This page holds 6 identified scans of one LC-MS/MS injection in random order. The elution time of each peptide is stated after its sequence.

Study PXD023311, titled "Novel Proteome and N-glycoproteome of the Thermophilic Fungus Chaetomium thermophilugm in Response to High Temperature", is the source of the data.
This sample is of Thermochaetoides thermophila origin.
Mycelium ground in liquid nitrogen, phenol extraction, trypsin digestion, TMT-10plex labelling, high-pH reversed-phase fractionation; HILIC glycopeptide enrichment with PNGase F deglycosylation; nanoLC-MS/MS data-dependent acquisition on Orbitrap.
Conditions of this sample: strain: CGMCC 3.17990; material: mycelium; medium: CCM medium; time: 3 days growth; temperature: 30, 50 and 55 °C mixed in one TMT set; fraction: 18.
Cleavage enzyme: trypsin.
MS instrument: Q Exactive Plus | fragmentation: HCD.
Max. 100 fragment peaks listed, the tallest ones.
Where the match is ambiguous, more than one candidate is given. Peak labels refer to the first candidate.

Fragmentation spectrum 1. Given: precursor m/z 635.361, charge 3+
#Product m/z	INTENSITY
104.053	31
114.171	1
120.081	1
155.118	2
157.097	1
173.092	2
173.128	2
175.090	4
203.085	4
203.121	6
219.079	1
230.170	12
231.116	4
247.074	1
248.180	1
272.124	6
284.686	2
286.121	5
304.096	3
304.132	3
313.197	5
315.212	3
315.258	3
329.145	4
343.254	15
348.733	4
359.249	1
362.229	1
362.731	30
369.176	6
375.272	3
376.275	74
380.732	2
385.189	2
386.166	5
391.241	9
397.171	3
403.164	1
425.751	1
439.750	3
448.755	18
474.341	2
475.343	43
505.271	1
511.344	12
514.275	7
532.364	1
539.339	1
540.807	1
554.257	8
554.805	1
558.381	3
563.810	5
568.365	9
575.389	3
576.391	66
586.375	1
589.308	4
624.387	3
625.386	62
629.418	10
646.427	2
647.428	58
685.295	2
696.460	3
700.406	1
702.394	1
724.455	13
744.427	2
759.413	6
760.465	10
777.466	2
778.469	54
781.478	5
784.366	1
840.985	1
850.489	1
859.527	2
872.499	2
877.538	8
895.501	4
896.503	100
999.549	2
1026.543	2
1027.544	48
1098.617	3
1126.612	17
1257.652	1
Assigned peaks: 376.275 y1, 475.343 y2, 576.391 y3, 647.428 y4, 778.469 y5, 877.538 y6, 343.254 b1, 511.344 b3, 568.365 b4, 625.386 b5, 724.455 b6, 781.478 b7, 896.503 b8, 1027.544 b9, 1126.612 b10, 1257.652 b11, 359.249 y1-NH3, 558.381 y3-H2O, 629.418 y4-H2O, 315.212 y4-H2O^2, 760.465 y5-H2O, 380.732 y5-H2O^2, 859.527 y6-H2O, 315.258 a1, 696.460 a6, 999.549 a9, 1098.617 a10, 157.097 internal-GV, 173.092 internal-AT, 175.090 internal-MA-CO, 203.085 internal-MA, 203.121 internal-MV-CO, 219.079 internal-DM-CO, 231.116 internal-MV, 247.074 internal-DM, 272.124 internal-VGD, 286.121 internal-MAT-H2O, 304.096 internal-GDM, 304.132 internal-MAT, 329.145 internal-GVGD, 403.164 internal-VGDM, 104.053 immonium M, 230.170 intact tag
Candidates:
1) [TMT6plex]-LPAGGVGDMVMATVK[TMT6plex] (confident)
Recorded at 30.7 min

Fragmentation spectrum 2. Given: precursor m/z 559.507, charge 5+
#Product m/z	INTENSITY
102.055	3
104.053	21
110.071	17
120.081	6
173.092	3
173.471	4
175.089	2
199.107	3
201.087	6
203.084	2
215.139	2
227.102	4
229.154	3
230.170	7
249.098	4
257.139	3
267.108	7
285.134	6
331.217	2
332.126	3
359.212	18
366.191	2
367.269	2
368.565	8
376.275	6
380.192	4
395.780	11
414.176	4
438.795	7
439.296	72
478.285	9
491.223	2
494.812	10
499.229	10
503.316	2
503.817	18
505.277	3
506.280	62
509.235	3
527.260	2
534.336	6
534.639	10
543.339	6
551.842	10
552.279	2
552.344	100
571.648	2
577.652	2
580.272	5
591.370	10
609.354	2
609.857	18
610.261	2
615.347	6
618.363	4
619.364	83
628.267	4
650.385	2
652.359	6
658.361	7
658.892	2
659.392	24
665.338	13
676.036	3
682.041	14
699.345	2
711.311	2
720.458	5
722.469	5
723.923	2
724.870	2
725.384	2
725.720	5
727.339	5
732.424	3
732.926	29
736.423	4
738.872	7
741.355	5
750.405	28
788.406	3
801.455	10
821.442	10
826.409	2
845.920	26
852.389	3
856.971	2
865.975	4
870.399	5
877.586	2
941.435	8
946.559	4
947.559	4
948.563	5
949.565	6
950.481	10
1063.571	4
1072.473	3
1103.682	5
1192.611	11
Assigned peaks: 376.275 y1, 367.269 y2^2, 395.780 y3^2, 877.586 y4, 439.296 y4^2, 503.817 y5^2, 1103.682 y6, 552.344 y6^2, 368.565 y6^3, 609.857 y7^2, 659.392 y8^2, 732.926 y9^2, 801.455 y10^2, 534.639 y10^3, 865.975 y11^2, 577.652 y11^3, 615.347 y12^3, 658.361 y13^3, 682.041 y14^3, 725.720 y15^3, 359.212 b1, 506.280 b2, 619.364 b3, 750.405 b4, 821.442 b5, 950.481 b6, 1063.571 b7, 1192.611 b8, 665.338 b9^2, 738.872 b10^2, 788.406 b11^2, 845.920 b12^2, 494.812 y5-H2O^2, 543.339 y6-H2O^2, 650.385 y8-H2O^2, 723.923 y9-H2O^2, 856.971 y11-H2O^2, 331.217 a1, 478.285 a2, 591.370 a3, 173.092 internal-AE-CO, 175.089 internal-MA-CO, 199.107 internal-PE-CO, 201.087 internal-AE, 203.084 internal-MA, 227.102 internal-PE, 249.098 internal-EH-H2O, 257.139 internal-HF-CO, 267.108 internal-EH, 285.134 internal-HF, 332.126 internal-MAE, 380.192 internal-IEH, 414.176 internal-EHF, 499.229 internal-HFVD, 509.235 internal-EIEH, 527.260 internal-IEHF, 102.055 immonium E, 104.053 immonium M, 110.071 immonium H, 120.081 immonium F, 230.170 intact tag
Candidates:
1) [TMT6plex]-EFLMAEIEHFVDPESGK[TMT6plex]K[TMT6plex] (confident)
Recorded at 34.1 min

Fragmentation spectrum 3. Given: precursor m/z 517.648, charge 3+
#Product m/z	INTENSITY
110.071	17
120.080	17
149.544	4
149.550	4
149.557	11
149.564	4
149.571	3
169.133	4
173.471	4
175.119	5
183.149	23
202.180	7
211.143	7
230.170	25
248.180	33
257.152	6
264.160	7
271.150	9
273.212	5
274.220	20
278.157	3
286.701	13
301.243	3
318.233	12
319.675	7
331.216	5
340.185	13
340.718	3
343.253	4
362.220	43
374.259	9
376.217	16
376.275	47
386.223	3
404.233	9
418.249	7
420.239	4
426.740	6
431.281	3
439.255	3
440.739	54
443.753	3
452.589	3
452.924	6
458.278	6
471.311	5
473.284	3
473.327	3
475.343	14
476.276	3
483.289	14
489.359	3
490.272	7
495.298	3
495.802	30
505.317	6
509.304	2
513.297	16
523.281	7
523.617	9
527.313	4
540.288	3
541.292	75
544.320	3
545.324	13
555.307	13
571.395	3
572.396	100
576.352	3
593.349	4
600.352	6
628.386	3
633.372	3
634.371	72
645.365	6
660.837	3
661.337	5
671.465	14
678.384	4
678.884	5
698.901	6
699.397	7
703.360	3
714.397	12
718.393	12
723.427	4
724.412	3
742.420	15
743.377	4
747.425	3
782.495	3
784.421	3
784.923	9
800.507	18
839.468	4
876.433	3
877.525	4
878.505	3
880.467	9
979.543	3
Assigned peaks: 376.275 y1, 475.343 y2, 572.396 y3, 286.701 y3^2, 671.465 y4, 800.507 y5, 404.233 b2, 541.292 b3, 271.150 b3^2, 319.675 b4^2, 376.217 b5^2, 880.467 b6, 440.739 b6^2, 979.543 b7, 490.272 b7^2, 782.495 y5-H2O, 386.223 b2-H2O, 523.281 b3-H2O, 513.297 a3, 183.149 internal-PI-CO, 211.143 internal-PI, 340.185 internal-PIE, 439.255 internal-PIEV, 110.071 immonium H, 230.170 intact tag
Candidates:
1) [TMT6plex]-SSHPIEVPVK[TMT6plex] (confident)
Recorded at 14.8 min

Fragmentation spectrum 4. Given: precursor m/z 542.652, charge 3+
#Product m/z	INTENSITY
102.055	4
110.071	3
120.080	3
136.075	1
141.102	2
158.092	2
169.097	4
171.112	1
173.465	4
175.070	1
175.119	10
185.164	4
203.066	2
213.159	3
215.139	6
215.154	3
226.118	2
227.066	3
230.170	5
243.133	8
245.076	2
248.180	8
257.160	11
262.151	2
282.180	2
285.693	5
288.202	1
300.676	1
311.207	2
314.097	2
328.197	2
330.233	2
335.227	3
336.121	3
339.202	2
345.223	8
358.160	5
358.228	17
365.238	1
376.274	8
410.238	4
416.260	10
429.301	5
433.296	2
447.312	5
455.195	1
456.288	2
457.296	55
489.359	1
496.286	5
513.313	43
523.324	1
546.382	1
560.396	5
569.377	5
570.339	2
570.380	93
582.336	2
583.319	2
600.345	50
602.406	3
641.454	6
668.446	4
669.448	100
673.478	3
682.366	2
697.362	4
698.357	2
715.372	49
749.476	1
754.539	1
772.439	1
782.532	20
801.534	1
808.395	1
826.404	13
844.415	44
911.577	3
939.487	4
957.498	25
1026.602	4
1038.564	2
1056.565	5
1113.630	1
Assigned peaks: 175.119 y1, 288.202 y2, 345.223 y3, 416.260 y4, 513.313 y5, 257.160 y5^2, 600.345 y6, 300.676 y6^2, 715.372 y7, 844.415 y8, 957.498 y9, 1056.565 y10, 358.228 b1, 457.296 b2, 570.380 b3, 669.448 b4, 782.532 b5, 911.577 b6, 1026.602 b7, 1113.630 b8, 158.092 y1-NH3, 328.197 y3-NH3, 496.286 y5-NH3, 582.336 y6-H2O, 583.319 y6-NH3, 697.362 y7-H2O, 826.404 y8-H2O, 939.487 y9-H2O, 1038.564 y10-H2O, 330.233 a1, 429.301 a2, 641.454 a4, 754.539 a5, 141.102 internal-PA-CO, 169.097 internal-PA, 171.112 internal-GI, 175.070 internal-DS-CO, 185.164 internal-VL-CO, 203.066 internal-DS, 213.159 internal-VL, 215.139 internal-LE-CO, 226.118 internal-PAG, 227.066 internal-ED-H2O, 243.133 internal-LE, 245.076 internal-ED, 339.202 internal-PAGI, 358.160 internal-LED, 102.055 immonium E, 230.170 intact tag
Candidates:
1) [TMT6plex]-QVLVLEDSPAGIR (confident)
Recorded at 24.4 min

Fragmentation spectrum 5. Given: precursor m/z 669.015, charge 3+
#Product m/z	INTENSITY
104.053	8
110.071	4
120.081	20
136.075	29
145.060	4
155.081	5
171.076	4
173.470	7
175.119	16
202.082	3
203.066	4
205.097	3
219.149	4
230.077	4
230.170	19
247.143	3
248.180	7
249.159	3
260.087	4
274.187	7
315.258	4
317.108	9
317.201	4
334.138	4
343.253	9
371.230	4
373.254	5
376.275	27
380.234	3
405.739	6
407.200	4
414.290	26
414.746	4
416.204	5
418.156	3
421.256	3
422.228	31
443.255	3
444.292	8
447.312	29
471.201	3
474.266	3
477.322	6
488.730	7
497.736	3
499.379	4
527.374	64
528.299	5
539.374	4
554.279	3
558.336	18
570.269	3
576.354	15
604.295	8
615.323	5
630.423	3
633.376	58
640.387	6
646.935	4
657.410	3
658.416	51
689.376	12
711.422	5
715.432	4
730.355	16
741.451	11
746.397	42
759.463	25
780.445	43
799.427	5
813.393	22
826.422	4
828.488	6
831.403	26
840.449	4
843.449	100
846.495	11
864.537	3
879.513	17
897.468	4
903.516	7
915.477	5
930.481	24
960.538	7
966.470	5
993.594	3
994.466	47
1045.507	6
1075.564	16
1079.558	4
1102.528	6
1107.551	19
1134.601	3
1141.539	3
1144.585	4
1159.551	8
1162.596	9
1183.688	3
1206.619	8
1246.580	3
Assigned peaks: 175.119 y1, 274.187 y2, 373.254 y3, 444.292 y4, 558.336 y5, 689.376 y6, 746.397 y7, 843.449 y8, 422.228 y8^2, 930.481 y9, 1045.507 y10, 1102.528 y11, 1159.551 y12, 1246.580 y13, 343.253 b1, 414.290 b2, 527.374 b3, 658.416 b4, 759.463 b5, 846.495 b6, 903.516 b7, 960.538 b8, 1075.564 b9, 1162.596 b10, 826.422 y8-NH3, 1141.539 y12-H2O, 741.451 b5-H2O, 828.488 b6-H2O, 1144.585 b10-H2O, 315.258 a1, 499.379 a3, 630.423 a4, 1134.601 a10, 145.060 internal-SG, 155.081 internal-PG, 202.082 internal-SGG, 203.066 internal-DS, 230.077 internal-GGD, 260.087 internal-GDS, 317.108 internal-SGGD, 471.201 internal-PGMNA, 570.269 internal-PGMNAV, 104.053 immonium M, 230.170 intact tag
Candidates:
1) [TMT6plex]-IAIMTSGGDSPGMNAVVR (confident)
Recorded at 24.8 min

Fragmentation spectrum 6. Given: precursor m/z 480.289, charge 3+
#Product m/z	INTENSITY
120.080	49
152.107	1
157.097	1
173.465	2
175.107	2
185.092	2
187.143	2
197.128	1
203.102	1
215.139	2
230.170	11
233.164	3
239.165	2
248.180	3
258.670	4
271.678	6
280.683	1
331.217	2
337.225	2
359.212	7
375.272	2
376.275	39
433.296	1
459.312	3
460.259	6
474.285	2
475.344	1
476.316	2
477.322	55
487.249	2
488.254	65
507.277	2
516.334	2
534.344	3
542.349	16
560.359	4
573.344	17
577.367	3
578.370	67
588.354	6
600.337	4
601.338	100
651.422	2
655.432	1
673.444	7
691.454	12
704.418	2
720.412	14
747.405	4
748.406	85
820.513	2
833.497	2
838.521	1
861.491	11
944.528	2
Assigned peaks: 376.275 y1, 477.322 y2, 239.165 y2^2, 578.370 y3, 691.454 y4, 838.521 y5, 359.212 b1, 488.254 b2, 601.338 b3, 748.406 b4, 861.491 b5, 459.312 y2-H2O, 560.359 y3-H2O, 280.683 y3-H2O^2, 673.444 y4-H2O, 337.225 y4-H2O^2, 820.513 y5-H2O, 944.528 b6-H2O, 331.217 a1, 460.259 a2, 573.344 a3, 720.412 a4, 833.497 a5, 474.285 p-H2O^3, 175.107 internal-TT-CO, 185.092 internal-TT-H2O, 187.143 internal-LT-CO, 197.128 internal-LT-H2O, 203.102 internal-TT, 215.139 internal-LT, 120.080 immonium F, 230.170 intact tag
Candidates:
1) [TMT6plex]-EEIFLTTK[TMT6plex] (confident)
Recorded at 24.7 min